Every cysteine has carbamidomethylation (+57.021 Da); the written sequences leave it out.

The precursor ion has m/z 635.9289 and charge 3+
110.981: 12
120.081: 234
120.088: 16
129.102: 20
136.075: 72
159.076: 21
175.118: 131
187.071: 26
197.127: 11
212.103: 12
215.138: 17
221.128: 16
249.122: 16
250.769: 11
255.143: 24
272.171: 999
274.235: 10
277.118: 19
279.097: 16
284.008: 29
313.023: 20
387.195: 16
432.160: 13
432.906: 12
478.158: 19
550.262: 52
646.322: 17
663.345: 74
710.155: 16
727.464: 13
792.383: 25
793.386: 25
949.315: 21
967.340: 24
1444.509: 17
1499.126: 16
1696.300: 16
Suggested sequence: DASM(+15.99)QDSDTFEIYDPR, 0.99
Molecular formula: C79H116N20O33S; Monoisotopic mass: 1904.7734 Da; Explained intensity: 88%; Bond coverage: 8 of 15; Species: Homo sapiens; Observed mass: 1904.765 Da; Order taken from the database: D1-A2, S3-T9
Labelled peaks:
120.081  imm(F)
136.075  imm(Y)
159.076  a2
175.118  y1
187.071  b2
221.128  internal TF-CO
249.122  internal TF
255.143  y2-NH3
272.171  y2
277.118  internal FE
279.097  internal YD
387.195  y3
478.158  internal SM(+15.99)QD
550.262  y4
646.322  y5-NH3
663.345  y5
792.383  y6
793.386  y6 13C
949.315  b9-H2O
967.340  b9

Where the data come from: Sample source (organism): Homo sapiens. The proteins had been digested by trypsin. Fragmentation method: HCD.